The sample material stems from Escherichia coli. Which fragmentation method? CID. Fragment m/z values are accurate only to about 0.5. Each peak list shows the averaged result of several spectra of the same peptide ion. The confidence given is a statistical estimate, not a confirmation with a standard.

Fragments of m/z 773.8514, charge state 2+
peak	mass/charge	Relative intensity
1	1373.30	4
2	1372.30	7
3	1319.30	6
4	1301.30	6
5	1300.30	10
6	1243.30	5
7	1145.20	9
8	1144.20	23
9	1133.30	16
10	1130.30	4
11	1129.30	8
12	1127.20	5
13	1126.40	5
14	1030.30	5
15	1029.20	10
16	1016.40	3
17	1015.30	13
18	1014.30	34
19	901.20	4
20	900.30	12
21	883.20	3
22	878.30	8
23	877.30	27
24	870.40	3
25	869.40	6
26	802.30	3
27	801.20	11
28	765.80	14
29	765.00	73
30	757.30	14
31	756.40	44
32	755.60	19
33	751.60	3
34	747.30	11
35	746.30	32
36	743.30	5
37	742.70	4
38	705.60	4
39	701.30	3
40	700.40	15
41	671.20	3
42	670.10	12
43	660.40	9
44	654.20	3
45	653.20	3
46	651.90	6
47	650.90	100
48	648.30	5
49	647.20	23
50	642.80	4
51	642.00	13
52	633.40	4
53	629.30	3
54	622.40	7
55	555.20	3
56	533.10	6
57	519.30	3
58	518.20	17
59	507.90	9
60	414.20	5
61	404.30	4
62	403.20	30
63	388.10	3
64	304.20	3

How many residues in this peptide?
13 residues.

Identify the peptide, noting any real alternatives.
FVGNDHMVEDVER
Match probability: 0.99
Also possible: none found

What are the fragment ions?
403.20 is y3; 518.20 is y4; 647.20 is y5; 746.30 is y6; 877.30 is y7; 1014.30 is y8; 507.90 is y8++; 1129.30 is y9; 1300.30 is y11; 650.90 is y11++; 700.40 is y12++; 533.10 is b5; 670.10 is b6; 801.20 is b7; 900.30 is b8; 1029.20 is b9; 1144.20 is b10; 1372.30 is b12; 629.30 is y5-H2O; 653.20 is b6-NH3; 883.20 is b8-NH3; 1126.40 is b10-H2O; 1127.20 is b10-NH3; 765.00 is precursor-H2O++; 404.30 is y3 isotope; 519.30 is y4 isotope; 648.30 is y5 isotope; 671.20 is b6 isotope; 747.30 is y6 isotope; 802.30 is b7 isotope; 878.30 is y7 isotope; 901.20 is b8 isotope; 1015.30 is y8 isotope; 1030.30 is b9 isotope; 1130.30 is y9 isotope; 1145.20 is b10 isotope; 1301.30 is y11 isotope; 1373.30 is b12 isotope